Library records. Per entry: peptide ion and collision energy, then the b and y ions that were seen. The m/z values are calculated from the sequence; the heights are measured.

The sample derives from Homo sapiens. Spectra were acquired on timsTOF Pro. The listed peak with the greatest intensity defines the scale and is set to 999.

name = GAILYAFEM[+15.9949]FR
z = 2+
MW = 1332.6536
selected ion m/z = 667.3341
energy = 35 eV
│ Product m/z │ norm. int. │ label │
│ 355.2340 │ 457 │ b_4 │
│ 589.3344 │ 633 │ b_6 │
│ 598.2654 │ 697 │ y_4 │
│ 745.3338 │ 879 │ y_5 │
│ 816.3709 │ 492 │ y_6 │
│ 865.4454 │ 999 │ b_8 │
│ 979.4342 │ 514 │ y_7 │
│ 1092.5183 │ 302 │ y_8 │
END

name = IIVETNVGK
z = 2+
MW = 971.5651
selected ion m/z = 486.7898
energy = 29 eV
│ Product m/z │ norm. int. │ label │
│ 303.2027 │ 500 │ y_3 │
│ 417.2456 │ 495 │ y_4 │
│ 518.2933 │ 551 │ y_5 │
│ 647.3359 │ 261 │ y_6 │
│ 746.4043 │ 999 │ y_7 │
│ 859.4883 │ 495 │ y_8 │
END

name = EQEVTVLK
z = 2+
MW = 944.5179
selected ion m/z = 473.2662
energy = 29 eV
│ Product m/z │ norm. int. │ label │
│ 258.1085 │ 155 │ b_2 │
│ 260.1969 │ 155 │ y_2 │
│ 359.2653 │ 524 │ y_3 │
│ 387.1510 │ 119 │ b_3 │
│ 460.3130 │ 999 │ y_4 │
│ 486.2195 │ 85 │ b_4 │
│ 559.3813 │ 892 │ y_5 │
│ 587.2672 │ 145 │ b_5 │
│ 686.3356 │ 74 │ b_6 │
│ 688.4240 │ 784 │ y_6 │
│ 816.4825 │ 87 │ y_7 │
END

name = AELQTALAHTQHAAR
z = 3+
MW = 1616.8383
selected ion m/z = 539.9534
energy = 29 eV
│ Product m/z │ norm. int. │ label │
│ 201.0870 │ 578 │ b_2 │
│ 317.1932 │ 366 │ y_3 │
│ 410.7123 │ 348 │ y_7²⁺ │
│ 442.2296 │ 157 │ b_4 │
│ 446.2308 │ 334 │ y_8²⁺ │
│ 454.2521 │ 216 │ y_4 │
│ 468.2509 │ 240 │ b_9²⁺ │
│ 502.7729 │ 407 │ y_9²⁺ │
│ 538.2914 │ 359 │ y_10²⁺ │
│ 543.2773 │ 585 │ b_5 │
│ 582.3107 │ 268 │ y_5 │
│ 588.8152 │ 999 │ y_11²⁺ │
│ 652.8445 │ 400 │ y_12²⁺ │
│ 683.3583 │ 745 │ y_6 │
│ 709.3866 │ 372 │ y_13²⁺ │
│ 722.3706 │ 418 │ b_14²⁺ │
│ 773.9079 │ 285 │ y_14²⁺ │
│ 820.4172 │ 348 │ y_7 │
│ 891.4543 │ 244 │ y_8 │
│ 1004.5385 │ 212 │ y_9 │
│ 1075.5756 │ 327 │ y_10 │
│ 1176.6233 │ 174 │ y_11 │
│ 1304.6818 │ 122 │ y_12 │
END

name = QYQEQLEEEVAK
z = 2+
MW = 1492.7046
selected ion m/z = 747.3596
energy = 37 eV
│ Product m/z │ norm. int. │ label │
│ 420.1878 │ 636 │ b_3 │
│ 549.2303 │ 545 │ b_4 │
│ 575.3035 │ 340 │ y_5 │
│ 704.3461 │ 583 │ y_6 │
│ 817.4302 │ 772 │ y_7 │
│ 945.4888 │ 999 │ y_8 │
│ 1074.5314 │ 272 │ y_9 │
END

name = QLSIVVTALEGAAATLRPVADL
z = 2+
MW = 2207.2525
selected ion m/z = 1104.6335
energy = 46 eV
│ Product m/z │ norm. int. │ label │
│ 329.1819 │ 656 │ b_3 │
│ 514.2872 │ 489 │ y_5 │
│ 541.3344 │ 489 │ b_5 │
│ 640.4028 │ 693 │ b_6 │
│ 670.3882 │ 926 │ y_6 │
│ 741.4505 │ 299 │ b_7 │
│ 783.4723 │ 496 │ y_7 │
│ 812.4876 │ 401 │ b_8 │
│ 884.5200 │ 737 │ y_8 │
│ 925.5717 │ 999 │ b_9 │
│ 955.5571 │ 306 │ y_9 │
│ 1026.5942 │ 204 │ y_10 │
│ 1054.6143 │ 919 │ b_10 │
│ 1097.6313 │ 314 │ y_11 │
│ 1111.6357 │ 262 │ b_11 │
│ 1154.6528 │ 489 │ y_12 │
│ 1182.6729 │ 576 │ b_12 │
│ 1253.7100 │ 489 │ b_13 │
│ 1283.6954 │ 635 │ y_13 │
│ 1396.7794 │ 642 │ y_14 │
│ 1467.8165 │ 335 │ y_15 │
│ 1568.8643 │ 153 │ y_16 │
│ 1667.9326 │ 277 │ y_17 │
│ 1694.9800 │ 394 │ b_17 │
END

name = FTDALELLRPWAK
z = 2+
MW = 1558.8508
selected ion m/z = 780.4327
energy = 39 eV
│ Product m/z │ norm. int. │ label │
│ 364.1503 │ 539 │ b_3 │
│ 435.1874 │ 431 │ b_4 │
│ 657.3831 │ 999 │ y_5 │
│ 770.4672 │ 872 │ y_6 │
│ 883.5512 │ 842 │ y_7 │
│ 1012.5938 │ 568 │ y_8 │
│ 1125.6779 │ 88 │ y_9 │
END